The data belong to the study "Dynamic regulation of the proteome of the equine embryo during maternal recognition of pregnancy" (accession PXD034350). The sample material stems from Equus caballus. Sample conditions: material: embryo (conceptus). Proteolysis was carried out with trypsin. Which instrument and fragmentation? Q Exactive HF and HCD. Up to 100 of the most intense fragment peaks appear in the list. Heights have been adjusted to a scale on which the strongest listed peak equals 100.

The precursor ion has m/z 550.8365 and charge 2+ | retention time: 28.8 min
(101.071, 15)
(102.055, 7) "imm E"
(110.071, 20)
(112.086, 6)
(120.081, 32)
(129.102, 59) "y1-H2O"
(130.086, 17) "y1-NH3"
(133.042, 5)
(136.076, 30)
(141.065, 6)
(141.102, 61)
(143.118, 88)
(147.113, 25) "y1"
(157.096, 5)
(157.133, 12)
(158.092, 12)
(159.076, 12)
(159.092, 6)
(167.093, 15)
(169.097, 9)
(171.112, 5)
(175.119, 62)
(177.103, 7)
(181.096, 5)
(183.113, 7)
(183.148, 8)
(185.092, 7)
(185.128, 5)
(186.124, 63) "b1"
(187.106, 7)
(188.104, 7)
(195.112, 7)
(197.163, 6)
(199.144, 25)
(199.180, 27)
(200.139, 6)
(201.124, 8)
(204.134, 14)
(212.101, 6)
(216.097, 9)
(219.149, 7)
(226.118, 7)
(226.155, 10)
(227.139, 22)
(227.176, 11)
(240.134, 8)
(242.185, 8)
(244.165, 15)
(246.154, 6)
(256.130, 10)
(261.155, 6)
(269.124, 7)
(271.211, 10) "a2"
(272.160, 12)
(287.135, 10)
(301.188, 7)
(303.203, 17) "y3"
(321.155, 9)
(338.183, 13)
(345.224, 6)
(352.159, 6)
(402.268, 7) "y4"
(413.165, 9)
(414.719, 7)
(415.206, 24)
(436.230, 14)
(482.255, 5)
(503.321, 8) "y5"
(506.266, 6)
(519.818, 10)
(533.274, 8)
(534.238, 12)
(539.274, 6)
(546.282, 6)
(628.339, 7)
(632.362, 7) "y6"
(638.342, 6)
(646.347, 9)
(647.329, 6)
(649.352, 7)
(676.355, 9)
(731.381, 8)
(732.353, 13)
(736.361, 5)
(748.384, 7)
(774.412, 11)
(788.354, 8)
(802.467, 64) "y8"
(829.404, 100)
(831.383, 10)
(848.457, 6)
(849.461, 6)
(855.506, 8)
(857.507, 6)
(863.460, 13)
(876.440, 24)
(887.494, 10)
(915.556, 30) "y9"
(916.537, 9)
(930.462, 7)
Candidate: [Carbamidomethyl]-KIGLETVGVK [60%]; else K[Carbamidomethyl]IGLETVGVK [25%]
Localization is not certain.
Precursor neutral mass: 1099.658 Da